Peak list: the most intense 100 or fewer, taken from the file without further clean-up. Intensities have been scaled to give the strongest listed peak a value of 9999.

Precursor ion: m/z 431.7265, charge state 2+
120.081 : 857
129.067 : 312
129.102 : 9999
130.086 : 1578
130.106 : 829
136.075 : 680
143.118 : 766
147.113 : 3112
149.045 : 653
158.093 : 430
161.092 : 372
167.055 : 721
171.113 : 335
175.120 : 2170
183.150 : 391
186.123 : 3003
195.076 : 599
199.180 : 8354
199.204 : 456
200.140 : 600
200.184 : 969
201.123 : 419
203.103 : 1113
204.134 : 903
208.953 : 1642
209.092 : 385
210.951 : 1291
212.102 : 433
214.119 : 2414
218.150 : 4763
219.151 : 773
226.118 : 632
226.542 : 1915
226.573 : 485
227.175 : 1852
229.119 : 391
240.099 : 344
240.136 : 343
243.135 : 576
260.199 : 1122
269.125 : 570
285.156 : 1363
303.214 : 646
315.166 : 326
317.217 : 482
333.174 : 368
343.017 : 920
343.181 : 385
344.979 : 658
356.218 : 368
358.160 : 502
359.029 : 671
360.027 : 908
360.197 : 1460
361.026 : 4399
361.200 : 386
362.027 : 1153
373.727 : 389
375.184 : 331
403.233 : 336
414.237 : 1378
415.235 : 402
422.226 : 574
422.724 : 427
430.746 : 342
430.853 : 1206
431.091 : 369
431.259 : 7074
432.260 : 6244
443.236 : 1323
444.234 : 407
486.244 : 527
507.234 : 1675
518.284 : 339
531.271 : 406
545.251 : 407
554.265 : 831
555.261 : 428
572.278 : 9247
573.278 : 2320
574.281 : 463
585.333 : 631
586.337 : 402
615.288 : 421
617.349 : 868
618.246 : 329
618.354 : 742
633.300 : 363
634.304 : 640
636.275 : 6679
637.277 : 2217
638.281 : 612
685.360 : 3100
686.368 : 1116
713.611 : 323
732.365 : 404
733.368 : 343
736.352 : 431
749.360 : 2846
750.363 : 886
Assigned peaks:
ion	m/z
y1 +R	175.12
y3 +GQ	360.20
y4 +M(+15.99)	507.23
y5 +E	636.28
y6 +I	749.36
y6 2+	375.18
b2 +II	227.18
b3 +E	356.22
y1-NH3	158.09
y4-CH4SO	443.24
y5-CH4SO	572.28
y6-CH4SO	685.36
a2	199.18
a2 isotope	200.18
y3 isotope	361.20
y5-CH4SO isotope	573.28
y5-CH4SO 2nd isotope	574.28
y5 isotope	637.28
y5 2nd isotope	638.28
y6-CH4SO isotope	686.37
y6 isotope	750.36
Proposed peptide: IIEM(+15.99)GQR, probability 0.99
Mods: oxidation on M4
Molecular formula: C35H63N11O12S
Error: +0.7 ppm
Explained intensity: 36%
Backbone bonds with an ion: 5 of 6
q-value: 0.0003
Source protein: 4-alpha-L-fucosyltransferase (Fuc4NAc transferase) (Ferpe_1102, H9UCG3)
Precursor neutral mass: 861.438 Da
Order not fixed by the main ion series: G5-Q6

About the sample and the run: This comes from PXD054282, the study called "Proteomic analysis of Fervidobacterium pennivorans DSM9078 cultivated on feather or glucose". The sample was taken from Fervidobacterium pennivorans DSM 9078. The sample: strain: DSM 9078; genome: CP003260. Proteins were subjected to digestion with trypsin. The experiment used Orbitrap Exploris 480 as its mass spectrometer.